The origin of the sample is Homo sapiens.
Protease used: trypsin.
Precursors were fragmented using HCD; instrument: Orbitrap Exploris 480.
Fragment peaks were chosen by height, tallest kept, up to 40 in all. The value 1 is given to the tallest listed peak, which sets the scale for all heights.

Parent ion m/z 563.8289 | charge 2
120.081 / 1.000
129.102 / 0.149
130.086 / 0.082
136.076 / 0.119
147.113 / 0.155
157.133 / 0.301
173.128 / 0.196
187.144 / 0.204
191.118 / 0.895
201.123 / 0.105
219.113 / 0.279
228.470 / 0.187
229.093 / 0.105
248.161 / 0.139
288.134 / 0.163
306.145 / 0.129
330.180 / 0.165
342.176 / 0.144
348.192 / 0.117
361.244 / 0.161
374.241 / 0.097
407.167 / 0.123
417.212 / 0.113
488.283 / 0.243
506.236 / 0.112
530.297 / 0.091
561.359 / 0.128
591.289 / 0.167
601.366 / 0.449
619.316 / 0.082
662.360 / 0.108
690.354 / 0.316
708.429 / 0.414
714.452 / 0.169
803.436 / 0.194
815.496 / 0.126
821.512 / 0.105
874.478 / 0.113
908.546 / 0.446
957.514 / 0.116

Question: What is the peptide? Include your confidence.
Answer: AFSIFSILTK
Conf.: firm

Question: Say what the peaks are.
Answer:
ion	m/z
imm. F	120.081
y1-H2O	129.102
y1-NH3	130.086
y1	147.113
int. SI-CO	173.128
a2	191.118
int. SI	201.123
b2	219.113
y2	248.161
b3-H2O	288.134
b3	306.145
int. FSI-H2O	330.180
int. FSI	348.192
y3	361.244
y5	561.359
y6	708.429
y7	821.512
y8	908.546
Probably mixed in: AIGPHDVLATLLNNLK, 3+, precursor 563.66. Ions: y3 374.241, y4 488.283, b6 591.289, y5 601.366, b7 690.354, y6 714.452, b8 803.436, y7 815.496, b9 874.478